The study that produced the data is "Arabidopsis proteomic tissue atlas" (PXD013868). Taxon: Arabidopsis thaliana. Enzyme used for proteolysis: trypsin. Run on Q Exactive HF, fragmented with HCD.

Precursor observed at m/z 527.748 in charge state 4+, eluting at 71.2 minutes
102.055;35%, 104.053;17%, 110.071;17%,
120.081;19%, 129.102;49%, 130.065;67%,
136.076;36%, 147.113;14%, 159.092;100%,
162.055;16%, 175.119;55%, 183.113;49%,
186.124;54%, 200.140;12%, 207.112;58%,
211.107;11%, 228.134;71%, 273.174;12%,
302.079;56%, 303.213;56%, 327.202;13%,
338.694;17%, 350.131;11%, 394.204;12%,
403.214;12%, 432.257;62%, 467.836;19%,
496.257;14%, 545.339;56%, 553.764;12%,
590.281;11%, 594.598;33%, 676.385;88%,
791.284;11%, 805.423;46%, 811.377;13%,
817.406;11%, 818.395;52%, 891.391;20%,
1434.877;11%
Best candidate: LNVC[Carbamidomethyl]KEEEDWEMIEKR
Confidence in the match: 0.99
Chemical formula: C89H142N24O31S2
Cleavages seen: 11 of 15
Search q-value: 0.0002
Explained peaks: 175.119 (y1); 303.213 (y2); 432.257 (y3); 545.339 (y4); 273.174 (y4^2+); 676.385 (y5); 338.694 (y5^2+); 805.423 (y6); 403.214 (y6^2+); 496.257 (y7^2+); 553.764 (y8^2+); 811.377 (y12^2+); 891.391 (y13^2+); 594.598 (y13^3+); 228.134 (b2); 327.202 (b3); 394.204 (y6-H2O^2+); 211.107 (b2-NH3); 200.140 (a2); 102.055 (immonium E); 104.053 (immonium M); 159.092 (immonium W)